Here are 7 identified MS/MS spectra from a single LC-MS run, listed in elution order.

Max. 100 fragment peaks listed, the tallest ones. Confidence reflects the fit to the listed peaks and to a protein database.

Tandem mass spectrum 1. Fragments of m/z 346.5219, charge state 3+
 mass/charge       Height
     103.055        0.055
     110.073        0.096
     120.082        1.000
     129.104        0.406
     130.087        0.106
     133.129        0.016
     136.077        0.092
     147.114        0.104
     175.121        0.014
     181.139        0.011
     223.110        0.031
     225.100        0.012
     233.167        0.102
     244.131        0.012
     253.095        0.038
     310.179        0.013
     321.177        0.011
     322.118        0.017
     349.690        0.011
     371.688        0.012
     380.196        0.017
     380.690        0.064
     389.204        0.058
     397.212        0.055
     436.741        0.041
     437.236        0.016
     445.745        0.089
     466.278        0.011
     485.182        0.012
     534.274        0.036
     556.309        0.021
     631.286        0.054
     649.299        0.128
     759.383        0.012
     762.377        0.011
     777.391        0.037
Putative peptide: FLKDHSYK
Estimated probability: 99%
Organism: Homo sapiens
Identified fragments: 110.073 [Imm-H], 120.082 [Imm-F], 129.104 [y1-H2O], 130.087 [y1-NH3], 136.077 [Imm-Y], 147.114 [y1], 225.100 [int(HS)], 233.167 [a2], 244.131 [b4-NH3 2+], 253.095 [int(DH)], 310.179 [y2], 321.177 [b5 2+], 380.196 [y6-H2O 2+], 380.690 [y6-NH3 2+], 389.204 [y6 2+], 397.212 [y3], 436.741 [y7-H2O 2+], 437.236 [y7-NH3 2+], 445.745 [y7 2+], 534.274 [y4], 631.286 [y5-H2O], 649.299 [y5], 759.383 [y6-H2O], 777.391 [y6]

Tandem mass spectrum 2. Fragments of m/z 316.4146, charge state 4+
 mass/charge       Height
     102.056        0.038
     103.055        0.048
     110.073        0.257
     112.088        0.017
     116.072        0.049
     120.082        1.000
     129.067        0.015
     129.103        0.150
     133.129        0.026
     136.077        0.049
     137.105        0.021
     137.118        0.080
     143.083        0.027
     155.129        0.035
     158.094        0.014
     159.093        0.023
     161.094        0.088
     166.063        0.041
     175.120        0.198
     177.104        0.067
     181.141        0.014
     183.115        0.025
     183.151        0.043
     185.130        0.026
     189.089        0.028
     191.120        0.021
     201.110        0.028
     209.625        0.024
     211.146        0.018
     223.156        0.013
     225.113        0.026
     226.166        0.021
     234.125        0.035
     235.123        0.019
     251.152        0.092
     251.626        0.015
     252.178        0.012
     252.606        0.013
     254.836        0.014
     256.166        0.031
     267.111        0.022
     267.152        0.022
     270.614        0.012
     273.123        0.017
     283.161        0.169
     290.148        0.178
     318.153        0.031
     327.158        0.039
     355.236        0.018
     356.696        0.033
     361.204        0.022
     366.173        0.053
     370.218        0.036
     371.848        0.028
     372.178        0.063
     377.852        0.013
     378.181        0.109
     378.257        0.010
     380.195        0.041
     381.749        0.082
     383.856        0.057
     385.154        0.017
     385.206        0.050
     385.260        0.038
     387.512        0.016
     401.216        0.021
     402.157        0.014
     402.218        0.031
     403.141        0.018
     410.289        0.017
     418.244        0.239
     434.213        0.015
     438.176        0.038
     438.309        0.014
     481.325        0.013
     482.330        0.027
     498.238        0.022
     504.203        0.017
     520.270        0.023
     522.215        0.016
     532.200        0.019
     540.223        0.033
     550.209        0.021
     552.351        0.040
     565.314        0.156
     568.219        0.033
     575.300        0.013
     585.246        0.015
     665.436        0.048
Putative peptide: IHENGFFKDR
Estimated probability: 99%
Identified fragments: 102.056 [Imm-E], 110.073 [Imm-H], 112.088 [Imm-R-NH3], 120.082 [Imm-F], 158.094 [y1-NH3], 175.120 [y1], 201.110 [y3-NH3 2+], 209.625 [y3 2+], 223.156 [a2], 251.152 [b2], 267.111 [int(HE)], 273.123 [y2-NH3], 283.161 [y4 2+], 290.148 [y2], 356.696 [y5 2+], 380.195 [b3], 383.856 [y9 3+], 385.206 [y6 2+], 401.216 [y3-NH3], 418.244 [y3], 438.176 [int(HENG)], 498.238 [y8-NH3 2+], 565.314 [y4]

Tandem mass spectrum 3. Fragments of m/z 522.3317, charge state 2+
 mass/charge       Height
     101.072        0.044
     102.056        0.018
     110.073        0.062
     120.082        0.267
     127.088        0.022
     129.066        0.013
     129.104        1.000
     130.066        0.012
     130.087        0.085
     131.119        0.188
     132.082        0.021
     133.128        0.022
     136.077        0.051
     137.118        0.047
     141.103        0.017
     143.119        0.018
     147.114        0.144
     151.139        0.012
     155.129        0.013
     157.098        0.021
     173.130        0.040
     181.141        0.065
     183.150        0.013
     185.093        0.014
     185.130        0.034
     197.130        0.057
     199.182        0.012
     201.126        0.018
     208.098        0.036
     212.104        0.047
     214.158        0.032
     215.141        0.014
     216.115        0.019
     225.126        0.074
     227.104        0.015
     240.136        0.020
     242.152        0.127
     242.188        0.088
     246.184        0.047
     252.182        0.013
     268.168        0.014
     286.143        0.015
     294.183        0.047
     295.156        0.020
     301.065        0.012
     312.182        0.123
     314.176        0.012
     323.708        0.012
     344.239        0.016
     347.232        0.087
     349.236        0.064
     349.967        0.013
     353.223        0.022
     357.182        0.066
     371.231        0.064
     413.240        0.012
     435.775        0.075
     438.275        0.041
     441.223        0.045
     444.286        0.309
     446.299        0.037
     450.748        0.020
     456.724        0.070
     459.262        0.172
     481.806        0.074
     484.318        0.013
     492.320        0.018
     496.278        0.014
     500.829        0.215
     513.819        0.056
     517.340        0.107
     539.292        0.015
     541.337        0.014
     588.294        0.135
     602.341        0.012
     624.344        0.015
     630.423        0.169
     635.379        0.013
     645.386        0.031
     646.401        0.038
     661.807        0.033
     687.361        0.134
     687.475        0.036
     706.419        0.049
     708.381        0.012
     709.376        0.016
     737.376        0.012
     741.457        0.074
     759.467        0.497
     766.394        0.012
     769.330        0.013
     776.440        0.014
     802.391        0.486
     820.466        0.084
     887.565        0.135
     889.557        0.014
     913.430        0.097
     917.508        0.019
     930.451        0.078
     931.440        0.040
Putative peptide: [+43.0058]-IKEIAVTVK
Estimated probability: 99%
Organism: Homo sapiens
Identified fragments: 102.056 [Imm-E], 129.104 [a1], 130.087 [y1-NH3], 147.114 [y1], 157.098 [b1], 173.130 [int(VT-CO)], 185.130 [int(IA)], 201.126 [int(VT)], 215.141 [y4-NH3 2+], 246.184 [y2], 268.168 [b2-NH3], 314.176 [int(EIA)], 347.232 [y3], 371.231 [y7-H2O 2+], 413.240 [int(EIAV)], 435.775 [y8-NH3 2+], 444.286 [y8 2+], 446.299 [y4], 513.819 [p-NH3 2+], 517.340 [y5], 630.423 [y6], 741.457 [y7-H2O], 759.467 [y7], 887.565 [y8]

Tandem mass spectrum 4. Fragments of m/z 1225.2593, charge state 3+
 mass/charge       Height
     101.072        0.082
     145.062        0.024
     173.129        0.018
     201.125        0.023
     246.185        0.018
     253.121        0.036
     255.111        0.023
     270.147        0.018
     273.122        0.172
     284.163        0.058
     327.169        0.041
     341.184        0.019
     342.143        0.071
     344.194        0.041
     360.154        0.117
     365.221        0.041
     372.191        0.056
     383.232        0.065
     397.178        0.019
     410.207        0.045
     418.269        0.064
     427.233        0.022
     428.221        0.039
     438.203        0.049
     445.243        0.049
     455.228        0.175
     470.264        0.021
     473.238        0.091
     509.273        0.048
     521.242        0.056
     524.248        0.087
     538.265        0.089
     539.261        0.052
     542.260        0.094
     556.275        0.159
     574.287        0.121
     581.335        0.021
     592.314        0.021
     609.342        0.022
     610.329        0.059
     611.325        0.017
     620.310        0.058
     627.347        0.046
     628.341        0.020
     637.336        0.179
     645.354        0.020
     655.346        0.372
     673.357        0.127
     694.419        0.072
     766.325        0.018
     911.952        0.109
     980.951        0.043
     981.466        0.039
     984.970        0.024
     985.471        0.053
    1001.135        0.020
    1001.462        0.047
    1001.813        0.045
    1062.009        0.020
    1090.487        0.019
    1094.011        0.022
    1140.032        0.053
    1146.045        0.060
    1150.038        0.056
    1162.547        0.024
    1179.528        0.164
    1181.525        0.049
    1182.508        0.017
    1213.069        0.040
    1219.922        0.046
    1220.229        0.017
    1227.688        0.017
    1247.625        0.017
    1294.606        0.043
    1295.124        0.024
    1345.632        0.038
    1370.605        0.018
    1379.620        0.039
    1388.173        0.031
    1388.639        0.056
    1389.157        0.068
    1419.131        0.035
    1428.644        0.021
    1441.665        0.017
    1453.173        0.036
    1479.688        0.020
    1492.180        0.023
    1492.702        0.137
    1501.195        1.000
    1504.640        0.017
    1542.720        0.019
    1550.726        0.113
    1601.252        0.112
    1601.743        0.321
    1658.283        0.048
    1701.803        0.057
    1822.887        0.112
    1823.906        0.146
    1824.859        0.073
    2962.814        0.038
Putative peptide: SGQSLTVPESTYTSIQGDPQRSPSSC[+57.0215]NDLYATVK
Estimated probability: 90%
Organism: Homo sapiens
Identified fragments: 101.072 [Imm-Q], 145.062 [b2], 201.125 [y4-NH3 2+], 246.185 [y2], 255.111 [b3-H2O], 273.122 [b3], 342.143 [b4-H2O], 360.154 [b4], 418.269 [y4], 445.243 [a5], 455.228 [b5-H2O], 473.238 [b5], 542.260 [y9 2+], 556.275 [b6-H2O], 574.287 [b6], 581.335 [y5], 655.346 [b7-H2O], 673.357 [b7], 694.419 [y6], 911.952 [y16 2+], 1062.009 [y19 2+], 1379.620 [y25-NH3 2+], 1388.173 [y25 2+], 1441.665 [y13], 1492.180 [y27-H2O 2+], 1492.702 [y27-NH3 2+], 1501.195 [y27 2+], 1550.726 [y28 2+], 1601.252 [y29 2+], 1601.743 [y29 2+ iso1], 1822.887 [y16]

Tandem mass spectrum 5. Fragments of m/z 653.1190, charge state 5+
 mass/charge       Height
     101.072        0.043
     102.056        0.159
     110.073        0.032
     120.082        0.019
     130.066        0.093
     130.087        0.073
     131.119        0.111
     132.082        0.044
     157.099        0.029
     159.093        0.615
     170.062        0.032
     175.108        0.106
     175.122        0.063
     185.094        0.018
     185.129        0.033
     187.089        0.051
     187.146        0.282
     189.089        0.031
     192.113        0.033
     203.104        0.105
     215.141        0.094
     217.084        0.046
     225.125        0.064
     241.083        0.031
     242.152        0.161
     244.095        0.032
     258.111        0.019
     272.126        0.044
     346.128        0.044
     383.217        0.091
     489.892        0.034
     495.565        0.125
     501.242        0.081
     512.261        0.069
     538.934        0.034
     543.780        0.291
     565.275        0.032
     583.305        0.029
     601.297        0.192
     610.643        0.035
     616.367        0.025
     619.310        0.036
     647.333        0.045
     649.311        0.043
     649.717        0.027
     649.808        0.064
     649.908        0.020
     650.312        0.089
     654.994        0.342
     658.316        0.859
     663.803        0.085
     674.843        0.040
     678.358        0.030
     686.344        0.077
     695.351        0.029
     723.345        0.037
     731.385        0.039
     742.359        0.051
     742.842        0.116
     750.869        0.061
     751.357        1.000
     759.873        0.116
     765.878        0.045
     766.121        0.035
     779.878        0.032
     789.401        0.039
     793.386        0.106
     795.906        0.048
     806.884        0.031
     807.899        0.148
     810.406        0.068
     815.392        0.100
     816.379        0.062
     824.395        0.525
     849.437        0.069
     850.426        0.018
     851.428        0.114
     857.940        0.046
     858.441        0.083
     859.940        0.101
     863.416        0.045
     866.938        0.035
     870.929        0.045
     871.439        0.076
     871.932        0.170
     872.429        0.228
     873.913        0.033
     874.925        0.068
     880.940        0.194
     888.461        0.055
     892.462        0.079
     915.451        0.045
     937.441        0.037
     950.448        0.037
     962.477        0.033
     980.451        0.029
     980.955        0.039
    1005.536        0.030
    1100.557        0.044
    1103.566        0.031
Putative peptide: TTSEEKKALDQASEEIWNDFREAAEAHR
Estimated probability: 99%
Organism: Homo sapiens
Identified fragments: 101.072 [Imm-Q], 102.056 [Imm-E], 110.073 [Imm-H], 120.082 [Imm-F], 159.093 [Imm-W], 175.108 [a2], 175.122 [y1], 185.094 [b2-H2O], 185.129 [int(AL)], 189.089 [int(TS)], 192.113 [y3 2+], 203.104 [b2], 217.084 [int(SE)], 244.095 [int(DQ)], 272.126 [b3-H2O], 346.128 [int(SEE)], 383.217 [y3], 501.242 [y12 3+], 512.261 [y4], 538.934 [y13 3+], 543.780 [y9 2+], 583.305 [y5], 601.297 [y10 2+], 649.311 [y11-H2O 2+], 649.717 [p-NH3 5+], 649.808 [y11-NH3 2+], 650.312 [y11-NH3 2+ iso1], 658.316 [y11 2+], 686.344 [b13-H2O 2+], 695.351 [b13 2+], 742.359 [y12-H2O 2+], 742.842 [y12-NH3 2+], 750.869 [b14-H2O 2+], 751.357 [y12 2+], 759.873 [b14 2+], 807.899 [y13 2+], 815.392 [b15-H2O 2+], 824.395 [b15 2+], 863.416 [y14-H2O 2+], 871.932 [b16-H2O 2+], 872.429 [y14 2+], 880.940 [b16 2+], 980.451 [y16 2+], 980.955 [y16 2+ iso1], 1103.566 [b10]

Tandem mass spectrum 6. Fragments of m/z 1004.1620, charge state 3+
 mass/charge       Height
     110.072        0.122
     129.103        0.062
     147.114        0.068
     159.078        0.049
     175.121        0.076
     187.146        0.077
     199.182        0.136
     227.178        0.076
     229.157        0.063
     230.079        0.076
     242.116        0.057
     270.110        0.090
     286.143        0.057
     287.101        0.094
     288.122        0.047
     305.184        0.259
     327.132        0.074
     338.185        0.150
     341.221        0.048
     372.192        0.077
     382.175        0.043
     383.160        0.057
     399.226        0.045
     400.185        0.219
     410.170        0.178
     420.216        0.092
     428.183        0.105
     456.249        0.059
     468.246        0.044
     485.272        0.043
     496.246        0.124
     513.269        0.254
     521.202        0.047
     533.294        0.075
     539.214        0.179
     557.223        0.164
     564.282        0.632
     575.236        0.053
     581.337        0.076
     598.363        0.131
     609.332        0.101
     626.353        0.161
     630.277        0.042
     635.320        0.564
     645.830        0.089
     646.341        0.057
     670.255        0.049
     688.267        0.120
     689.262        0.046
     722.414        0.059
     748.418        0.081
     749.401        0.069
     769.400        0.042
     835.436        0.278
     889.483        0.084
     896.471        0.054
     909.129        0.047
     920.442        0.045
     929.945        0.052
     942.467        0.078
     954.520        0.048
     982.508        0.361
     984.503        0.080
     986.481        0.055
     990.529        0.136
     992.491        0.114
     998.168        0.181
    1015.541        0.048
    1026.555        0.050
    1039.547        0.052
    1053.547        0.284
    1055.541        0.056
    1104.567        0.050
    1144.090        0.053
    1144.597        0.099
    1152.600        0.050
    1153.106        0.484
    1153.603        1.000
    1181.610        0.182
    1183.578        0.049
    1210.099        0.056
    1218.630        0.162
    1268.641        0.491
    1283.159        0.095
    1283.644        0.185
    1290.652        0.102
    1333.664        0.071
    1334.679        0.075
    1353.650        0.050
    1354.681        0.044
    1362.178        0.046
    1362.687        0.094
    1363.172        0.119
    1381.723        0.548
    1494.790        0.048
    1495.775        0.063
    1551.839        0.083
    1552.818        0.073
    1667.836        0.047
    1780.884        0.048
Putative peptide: EGTGTEMPMIGDRVFVHYTGWLLDGTK
Estimated probability: 99%
Organism: Homo sapiens
Identified fragments: 110.072 [Imm-H], 129.103 [y1-H2O], 147.114 [y1], 159.078 [a2], 270.110 [b3-H2O], 286.143 [int(IGD)], 288.122 [b3], 305.184 [y3], 327.132 [b4-H2O], 399.226 [int(LLDG)], 420.216 [y4], 428.183 [b5-H2O], 533.294 [y5], 557.223 [b6-H2O], 575.236 [b6], 645.830 [y11 2+], 688.267 [b7-H2O], 889.483 [y8], 896.471 [y15 2+], 920.442 [b17-H2O 2+], 982.508 [y17 2+], 990.529 [y9], 998.168 [p-H2O 3+], 1104.567 [y19 2+], 1144.090 [y20-H2O 2+], 1144.597 [y20-NH3 2+], 1153.106 [y20 2+], 1153.603 [y10], 1210.099 [y21-NH3 2+], 1218.630 [y21 2+], 1283.159 [y22 2+], 1290.652 [y11], 1333.664 [y23 2+], 1353.650 [b24 2+], 1362.178 [y24 2+], 1362.687 [y24 2+ iso1]

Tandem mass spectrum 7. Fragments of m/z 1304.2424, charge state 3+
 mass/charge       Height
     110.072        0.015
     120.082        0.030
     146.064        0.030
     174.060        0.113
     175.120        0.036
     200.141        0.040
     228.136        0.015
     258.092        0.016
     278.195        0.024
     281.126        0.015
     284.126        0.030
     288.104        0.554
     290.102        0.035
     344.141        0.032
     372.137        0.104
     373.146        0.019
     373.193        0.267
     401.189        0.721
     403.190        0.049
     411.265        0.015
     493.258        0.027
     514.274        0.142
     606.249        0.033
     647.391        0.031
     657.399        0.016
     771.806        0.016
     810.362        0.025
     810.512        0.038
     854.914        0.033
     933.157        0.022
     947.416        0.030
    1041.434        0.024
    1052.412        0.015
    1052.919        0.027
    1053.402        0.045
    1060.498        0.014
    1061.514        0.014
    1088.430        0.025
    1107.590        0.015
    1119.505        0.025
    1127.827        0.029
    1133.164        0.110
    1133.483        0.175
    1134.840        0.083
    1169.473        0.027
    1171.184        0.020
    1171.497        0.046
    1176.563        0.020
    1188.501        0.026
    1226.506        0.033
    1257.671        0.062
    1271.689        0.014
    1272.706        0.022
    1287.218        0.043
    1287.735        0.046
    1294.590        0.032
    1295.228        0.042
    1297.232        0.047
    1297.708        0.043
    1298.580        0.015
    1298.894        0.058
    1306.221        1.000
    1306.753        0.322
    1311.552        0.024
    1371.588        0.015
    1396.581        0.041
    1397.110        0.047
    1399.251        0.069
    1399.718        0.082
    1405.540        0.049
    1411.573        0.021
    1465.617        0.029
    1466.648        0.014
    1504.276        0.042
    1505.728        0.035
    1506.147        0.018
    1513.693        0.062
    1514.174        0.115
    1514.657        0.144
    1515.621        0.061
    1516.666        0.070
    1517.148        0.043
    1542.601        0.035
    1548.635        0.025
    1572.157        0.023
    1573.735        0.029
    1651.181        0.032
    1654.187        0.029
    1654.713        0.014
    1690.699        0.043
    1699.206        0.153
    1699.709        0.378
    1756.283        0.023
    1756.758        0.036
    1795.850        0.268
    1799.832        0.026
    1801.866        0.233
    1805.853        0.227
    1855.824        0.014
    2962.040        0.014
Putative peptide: [+42.0106]-MNLLPC[+57.0215]NPHGNGLLYAGFNQDHGC[+57.0215]FAC[+57.0215]GMENGFR
Estimated probability: 90%
Organism: Homo sapiens
Identified fragments: 110.072 [Imm-H], 120.082 [Imm-F], 146.064 [a1], 174.060 [b1], 175.120 [y1], 288.104 [b2], 372.137 [int(PC[+57.0215]N)], 373.193 [a3], 401.189 [b3], 493.258 [y4], 514.274 [b4], 606.249 [int(PC[+57.0215]NPH)], 771.806 [y13 2+], 810.362 [y7], 1041.434 [y9], 1052.412 [y18 2+], 1052.919 [y18 2+ iso1], 1119.505 [b9], 1169.473 [y20 2+], 1171.497 [y10-NH3], 1188.501 [y10], 1298.580 [p-NH3 3+], 1396.581 [y25 2+], 1405.540 [y12], 1542.601 [y13], 1573.735 [b14], 1690.699 [y30-NH3 2+], 1699.206 [y30 2+], 1699.709 [y30 2+ iso1]

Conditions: organism=Homo sapiens. Enzymatic digestion was performed using trypsin. The technique used to fragment the peptides was HCD.